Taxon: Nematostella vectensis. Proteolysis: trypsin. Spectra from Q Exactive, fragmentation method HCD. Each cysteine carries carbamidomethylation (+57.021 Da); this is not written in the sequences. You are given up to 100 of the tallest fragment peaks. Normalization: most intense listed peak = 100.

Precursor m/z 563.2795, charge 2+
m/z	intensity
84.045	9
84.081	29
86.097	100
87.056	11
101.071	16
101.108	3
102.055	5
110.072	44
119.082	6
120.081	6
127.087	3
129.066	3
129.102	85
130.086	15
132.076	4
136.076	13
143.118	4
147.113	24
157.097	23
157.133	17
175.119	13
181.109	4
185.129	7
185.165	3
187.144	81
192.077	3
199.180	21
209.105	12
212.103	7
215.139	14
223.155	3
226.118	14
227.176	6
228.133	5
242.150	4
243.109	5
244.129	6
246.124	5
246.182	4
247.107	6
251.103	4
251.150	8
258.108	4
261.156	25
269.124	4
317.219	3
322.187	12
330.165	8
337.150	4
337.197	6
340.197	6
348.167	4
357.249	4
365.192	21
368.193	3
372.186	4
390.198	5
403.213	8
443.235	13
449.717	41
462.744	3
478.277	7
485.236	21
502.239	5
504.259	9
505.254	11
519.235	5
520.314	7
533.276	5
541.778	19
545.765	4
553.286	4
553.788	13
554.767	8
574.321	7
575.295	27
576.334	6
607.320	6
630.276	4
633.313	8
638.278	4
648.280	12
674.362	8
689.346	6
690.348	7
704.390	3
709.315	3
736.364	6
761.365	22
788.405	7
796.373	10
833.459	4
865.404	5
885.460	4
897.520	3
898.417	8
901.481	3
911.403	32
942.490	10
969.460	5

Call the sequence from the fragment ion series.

In neutral form, the 2+ precursor at m/z 563.2795 has a mass of 1124.544 Da.

y fragments, read from the C-terminus, starting with one water and one proton (19.018):
y1 147.113: +128.095 = K
y2 261.156: +114.043 = N
y3 390.198: +129.042 = E
y4 519.235: +129.037 = E
y5 648.280: +129.045 = E
y6 761.365: +113.085 = L/I
y7 898.417: +137.052 = H
y8 969.460: +71.043 = A
From the last y ion up to MH+: 156.09 = a gap that fits R, or G + V (order open)

Series: b; read from: N-terminus; start: a proton (1.007):
b? 157.097: +156.090 = a gap that fits R, or G + V (order open)
b? 228.133: +71.036 = A
b? 365.192: +137.059 = H
b? 478.277: +113.085 = L/I
b? 607.320: +129.043 = E
b? 736.364: +129.044 = E
b? 865.404: +129.040 = E
Gap between the last b ion and the whole peptide (MH+, less water): 242.14 = a gap that fits E + L/I, or K + N (order open)

Putting the steps together: {156.090}AHLEEENK. This is not a full sequence. Mass does not tell L from I, so L stands for either.

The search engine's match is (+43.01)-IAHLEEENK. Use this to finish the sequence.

(+43.01)-I weighs 156.090, for the gap of 156.090.
Calculated mass 1124.546 Da; observed 1124.544 Da.

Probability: 85%
Matched peaks: 84.045 (imm(E-H2O)) | 84.081 (imm(K-NH3)) | 86.097 (imm(L/I)) | 87.056 (imm(N)) | 101.108 (imm(K)) | 102.055 (imm(E)) | 110.072 (imm(H)) | 129.102 (a1) | 130.086 (y1-NH3) | 147.113 (y1) | 157.097 (b1) | 181.109 (int. AH-CO) | 209.105 (int. AH) | 223.155 (int. HL-CO) | 228.133 (b2) | 244.129 (y2-NH3) | 251.150 (int. HL) | 261.156 (y2) | 322.187 (int. AHL) | 337.197 (a3) | 365.192 (b3) | 372.186 (y3-H2O) | 390.198 (y3) | 449.717 (y7^2+) | 478.277 (b4) | 485.236 (y8^2+) | 519.235 (y4) | 554.767 (prec-NH3^2+) | 607.320 (b5) | 630.276 (y5-H2O) | 648.280 (y5) | 736.364 (b6) | 761.365 (y6) | 865.404 (b7) | 898.417 (y7) | 969.460 (y8)